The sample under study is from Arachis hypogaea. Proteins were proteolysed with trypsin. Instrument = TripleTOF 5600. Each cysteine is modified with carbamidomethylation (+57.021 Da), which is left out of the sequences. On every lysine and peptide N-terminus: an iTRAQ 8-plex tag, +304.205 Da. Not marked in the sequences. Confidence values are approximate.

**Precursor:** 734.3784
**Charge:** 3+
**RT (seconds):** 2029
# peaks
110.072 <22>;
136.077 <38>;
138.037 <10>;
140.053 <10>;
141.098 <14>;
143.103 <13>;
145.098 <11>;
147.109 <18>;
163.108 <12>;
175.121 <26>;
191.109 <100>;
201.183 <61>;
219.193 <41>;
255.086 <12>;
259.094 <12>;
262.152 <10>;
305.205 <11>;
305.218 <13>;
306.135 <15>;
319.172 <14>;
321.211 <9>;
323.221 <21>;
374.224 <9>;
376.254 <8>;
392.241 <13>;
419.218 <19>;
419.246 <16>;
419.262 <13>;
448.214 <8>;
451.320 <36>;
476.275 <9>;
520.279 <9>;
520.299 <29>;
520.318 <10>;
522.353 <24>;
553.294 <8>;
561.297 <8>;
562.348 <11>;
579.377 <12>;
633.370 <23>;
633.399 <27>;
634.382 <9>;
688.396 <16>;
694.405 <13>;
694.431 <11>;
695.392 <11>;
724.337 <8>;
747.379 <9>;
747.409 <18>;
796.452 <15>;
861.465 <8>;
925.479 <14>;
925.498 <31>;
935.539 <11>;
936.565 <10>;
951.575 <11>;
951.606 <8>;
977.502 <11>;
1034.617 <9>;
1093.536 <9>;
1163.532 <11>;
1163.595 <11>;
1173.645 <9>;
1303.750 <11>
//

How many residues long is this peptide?
17 residues in total.

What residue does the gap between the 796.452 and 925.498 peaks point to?
Between the peaks lies a gap of 129.046, matching glutamate (E), for which the residue mass is 129.043.

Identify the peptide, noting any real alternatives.
SQLYEIADTESVIEGSR (firm, 99%)

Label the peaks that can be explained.
* 136.077 = Imm-Y
* 925.498 = b5+
* 520.299 = b2+
* 633.399 = b3+
* 175.121 = y1+
* 747.409 = y7+
* 796.452 = b4+
* 319.172 = y3+
* 392.241 = b1+
* 977.502 = y9+
* 1163.532 = y11+
* 262.152 = y2+
* 448.214 = y4+
* 561.297 = y5+

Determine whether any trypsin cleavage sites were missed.
Zero.